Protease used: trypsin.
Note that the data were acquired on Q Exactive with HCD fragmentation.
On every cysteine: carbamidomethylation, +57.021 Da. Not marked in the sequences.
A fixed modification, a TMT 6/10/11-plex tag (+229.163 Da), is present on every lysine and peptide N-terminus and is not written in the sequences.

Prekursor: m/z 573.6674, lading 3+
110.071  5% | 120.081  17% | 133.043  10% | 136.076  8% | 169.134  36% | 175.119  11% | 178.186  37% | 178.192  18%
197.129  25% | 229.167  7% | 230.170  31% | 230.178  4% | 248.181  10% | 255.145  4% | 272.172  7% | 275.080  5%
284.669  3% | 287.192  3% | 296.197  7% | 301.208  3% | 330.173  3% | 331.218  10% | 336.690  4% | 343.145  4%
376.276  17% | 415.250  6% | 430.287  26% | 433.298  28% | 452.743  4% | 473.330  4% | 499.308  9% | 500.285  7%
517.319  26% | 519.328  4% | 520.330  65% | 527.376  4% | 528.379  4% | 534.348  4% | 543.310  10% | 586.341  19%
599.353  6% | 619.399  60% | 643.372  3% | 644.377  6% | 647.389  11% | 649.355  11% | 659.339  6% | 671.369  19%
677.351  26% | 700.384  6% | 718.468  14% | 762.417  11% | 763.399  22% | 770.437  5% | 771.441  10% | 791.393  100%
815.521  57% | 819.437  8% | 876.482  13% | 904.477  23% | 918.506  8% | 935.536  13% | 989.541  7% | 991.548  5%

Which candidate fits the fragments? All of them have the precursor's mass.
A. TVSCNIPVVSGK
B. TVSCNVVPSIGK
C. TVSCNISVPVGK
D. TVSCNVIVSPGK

A, which is TVSCNIPVVSGK. Counting the matched b and y ions gives 12 for A, 8 for B, 9 for C and 7 for D.

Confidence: high, 99%
Labelled peaks: immonium C(cam) 133.043, int. PV-CO 169.134, int. PV 197.129, cleaved tag 230.170, int. CN 275.080, int. PVV 296.197, b1 331.218, y1 376.276, b2 430.287, y2 433.298, b3-H2O 499.308, b3 517.319, y3 520.330, y4 619.399, a4 649.355, b4-H2O 659.339, b4 677.351, y5 718.468, a5 763.399, b5 791.393, y6 815.521, a6 876.482, b6 904.477